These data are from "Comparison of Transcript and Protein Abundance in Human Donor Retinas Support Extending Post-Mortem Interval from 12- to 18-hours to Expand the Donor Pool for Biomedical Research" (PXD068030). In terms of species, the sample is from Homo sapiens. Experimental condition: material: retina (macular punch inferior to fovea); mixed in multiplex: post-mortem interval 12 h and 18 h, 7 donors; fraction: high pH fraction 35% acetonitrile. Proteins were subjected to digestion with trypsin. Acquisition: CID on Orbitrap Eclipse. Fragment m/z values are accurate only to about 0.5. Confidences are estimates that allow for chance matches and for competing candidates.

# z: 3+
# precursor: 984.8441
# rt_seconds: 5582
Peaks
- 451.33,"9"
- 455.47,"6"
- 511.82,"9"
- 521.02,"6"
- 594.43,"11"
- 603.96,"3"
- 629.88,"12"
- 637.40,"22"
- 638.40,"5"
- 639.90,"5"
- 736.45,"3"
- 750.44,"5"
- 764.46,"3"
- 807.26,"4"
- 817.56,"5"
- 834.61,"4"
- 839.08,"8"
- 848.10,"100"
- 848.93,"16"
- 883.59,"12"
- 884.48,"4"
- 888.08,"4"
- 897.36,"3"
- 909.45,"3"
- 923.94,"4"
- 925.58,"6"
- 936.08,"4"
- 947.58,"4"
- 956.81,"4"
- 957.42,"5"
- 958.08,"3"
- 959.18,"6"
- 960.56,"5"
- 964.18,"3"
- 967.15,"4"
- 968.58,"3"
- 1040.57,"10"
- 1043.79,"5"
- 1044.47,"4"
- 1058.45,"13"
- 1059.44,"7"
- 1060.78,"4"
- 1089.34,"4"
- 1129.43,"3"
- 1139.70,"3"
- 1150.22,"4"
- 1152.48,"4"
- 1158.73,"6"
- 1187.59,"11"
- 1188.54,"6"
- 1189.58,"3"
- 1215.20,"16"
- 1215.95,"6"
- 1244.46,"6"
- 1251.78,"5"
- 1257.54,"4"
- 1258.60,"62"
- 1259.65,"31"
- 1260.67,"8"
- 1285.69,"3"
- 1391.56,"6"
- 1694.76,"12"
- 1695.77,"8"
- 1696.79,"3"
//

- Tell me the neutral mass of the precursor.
  Evaluating 3 × (m/z − 1.00728) gives 2951.510 Da.

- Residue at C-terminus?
  Lysine (K).

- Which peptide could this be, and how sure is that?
  [TMTpro]-FM[Oxidation]VQTIFAPPNTSDM[Oxidation]EAVWK[TMTpro] [0.99]

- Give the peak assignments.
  {"y1 +K[TMTpro]": 451.33, "y2 +W": 637.40, "y3 +V": 736.45, "y8": 1285.69, "y12": 1694.76, "y12++": 848.10, "y13++ +A": 883.59, "b6": 1040.57, "b7 +F": 1187.59, "b7++": 594.43, "b8 +A": 1258.60, "b8++": 629.88, "b12++": 834.61, "b18++": 1158.73, "y12-H2O++": 839.08, "b5-H2O": 909.45, "y2 iso1": 638.40, "b7 iso1": 1188.54, "b8 iso1": 1259.65, "y12 iso1": 1695.77}

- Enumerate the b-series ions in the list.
  b6, b7, b8, b12 and b18.

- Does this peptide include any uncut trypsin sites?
  It has none.

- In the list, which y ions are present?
  y1, y2, y3, y8, y12 and y13.